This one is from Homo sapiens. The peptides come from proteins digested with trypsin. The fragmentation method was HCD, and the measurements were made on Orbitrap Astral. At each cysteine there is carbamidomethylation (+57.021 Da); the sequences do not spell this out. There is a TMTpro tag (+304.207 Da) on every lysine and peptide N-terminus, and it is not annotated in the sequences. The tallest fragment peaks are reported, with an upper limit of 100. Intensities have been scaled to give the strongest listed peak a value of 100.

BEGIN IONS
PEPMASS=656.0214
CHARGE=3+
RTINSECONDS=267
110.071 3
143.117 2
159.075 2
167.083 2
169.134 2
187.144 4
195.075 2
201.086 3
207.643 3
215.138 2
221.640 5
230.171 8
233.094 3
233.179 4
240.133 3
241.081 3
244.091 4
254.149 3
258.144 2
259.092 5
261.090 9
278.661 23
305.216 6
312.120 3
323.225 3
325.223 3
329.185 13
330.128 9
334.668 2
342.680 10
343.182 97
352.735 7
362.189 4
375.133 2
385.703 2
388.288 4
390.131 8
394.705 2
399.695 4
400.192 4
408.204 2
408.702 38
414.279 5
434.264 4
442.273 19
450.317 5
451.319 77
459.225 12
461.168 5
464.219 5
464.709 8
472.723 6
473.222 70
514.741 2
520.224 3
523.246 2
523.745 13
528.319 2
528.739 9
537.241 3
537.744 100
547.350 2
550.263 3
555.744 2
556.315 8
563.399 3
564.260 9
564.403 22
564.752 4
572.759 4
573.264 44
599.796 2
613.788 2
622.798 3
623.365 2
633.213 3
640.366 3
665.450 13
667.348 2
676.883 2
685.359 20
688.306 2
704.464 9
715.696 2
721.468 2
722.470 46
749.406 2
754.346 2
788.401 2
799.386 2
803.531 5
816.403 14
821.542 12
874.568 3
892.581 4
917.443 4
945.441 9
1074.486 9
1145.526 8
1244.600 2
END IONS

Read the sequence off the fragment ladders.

The neutral mass calculated from the precursor m/z 656.0214 and charge 3+ is 1965.042 Da.

y series, read from the C-terminus, starting from water plus a proton (19.018):
y1 451.319: +432.301 = K(+304.21)
y2 564.403: +113.084 = L/I
y3 665.450: +101.047 = T
y4 722.470: +57.020 = G
y5 821.542: +99.072 = V
y6 892.581: +71.039 = A
Gap from the last y ion to MH+: 1073.47 = a gap (residues unknown)

b series, read from the N-terminus, beginning at a proton (1.007):
b1 442.273: +441.266 = H with the terminal +304.21
b2 556.315: +114.042 = N
b3 685.359: +129.044 = E
b4 816.403: +131.044 = M
b5 945.441: +129.038 = E
b6 1074.486: +129.045 = E
b7 1145.526: +71.040 = A
b8 1244.600: +99.074 = V

Result: HNEMEEAVGTIK, 1965.049 Da (calculated). The masses do not tell L from I, so that choice is not read from the ladders.

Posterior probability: 0.99
Labelled peaks:
b6++	537.74
b3++	343.18
y1	451.32
b5++	473.22
y4	722.47
b7++	573.26
b4++	408.70
b2++	278.66
y2	564.40
b3	685.36
b1	442.27
b4	816.40
y3	665.45
y5	821.54
internal EEA	330.13
b6	1074.49
b7-H2O++	564.26
internal EM	261.09
y4-H2O	704.46
b6-H2O++	528.74
b5	945.44
b7	1145.53
b2	556.32
b5-NH3++	464.71
internal EME	390.13
y4-H2O++	352.74
whole tag	305.22
internal EE	259.09
y5-H2O	803.53
b5-H2O++	464.22
b1++	221.64
a1	414.28
internal MEEA	461.17
internal TI-CO	187.14
y6	892.58
b7-NH3++	564.75
a5	917.44
b4-NH3++	400.19
b4-H2O++	399.70
internal NE	244.09
internal EM-CO	233.09
imm H	110.07
internal EE-H2O	241.08
y6-H2O	874.57
internal EA	201.09
b8++	622.80
internal VGT-H2O	240.13
internal EEA-H2O	312.12
internal NEM	375.13
internal VGT	258.14
a2	528.32
b3-NH3++	334.67
b3-H2O	667.35
internal TI	215.14
a4	788.40
internal GT	159.08
b8-H2O++	613.79
b8	1244.60